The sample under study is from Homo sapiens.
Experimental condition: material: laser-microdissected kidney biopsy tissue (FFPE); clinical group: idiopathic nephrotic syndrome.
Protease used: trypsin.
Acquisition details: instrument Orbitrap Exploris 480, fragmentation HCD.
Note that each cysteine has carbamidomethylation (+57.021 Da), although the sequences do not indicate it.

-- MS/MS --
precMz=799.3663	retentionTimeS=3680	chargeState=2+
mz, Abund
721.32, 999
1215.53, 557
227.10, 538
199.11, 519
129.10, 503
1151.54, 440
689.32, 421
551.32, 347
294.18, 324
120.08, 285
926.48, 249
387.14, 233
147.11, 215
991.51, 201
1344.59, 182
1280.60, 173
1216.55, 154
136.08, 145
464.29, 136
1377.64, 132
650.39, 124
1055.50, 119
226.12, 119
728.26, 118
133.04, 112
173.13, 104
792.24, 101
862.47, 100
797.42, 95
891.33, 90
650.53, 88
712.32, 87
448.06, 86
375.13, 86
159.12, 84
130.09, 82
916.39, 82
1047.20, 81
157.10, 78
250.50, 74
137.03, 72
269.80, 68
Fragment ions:
120.08: immonium F
129.10: a2
130.09: y1-NH3
133.04: immonium C(cam)
147.11: y1
157.10: b2
199.11: internal PE-CO
227.10: internal PE
294.18: y2
387.14: internal PEC
464.29: y4
551.32: y5
650.39: y6
689.32: y12-CH4SO++
712.32: y12-H2O++
721.32: y12++
797.42: y7
862.47: y8-CH4SO
926.48: y8
991.51: y9-CH4SO
1055.50: y9
1151.54: y10-CH4SO
1215.53: y10
1344.59: y11
1377.64: y12-CH4SO
Leading candidate: GVPECEEM[Oxidation]VSGLFK, 0.99
Mods: oxidation on M8
Precursor mass error: +1.0 ppm
Share of listed intensity explained: 80%
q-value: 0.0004
Protein: Aminopeptidase N (ANPEP, P15144)
Protein positions: 764-777
Order not fixed by the main ion series: G1-V2, G11-L12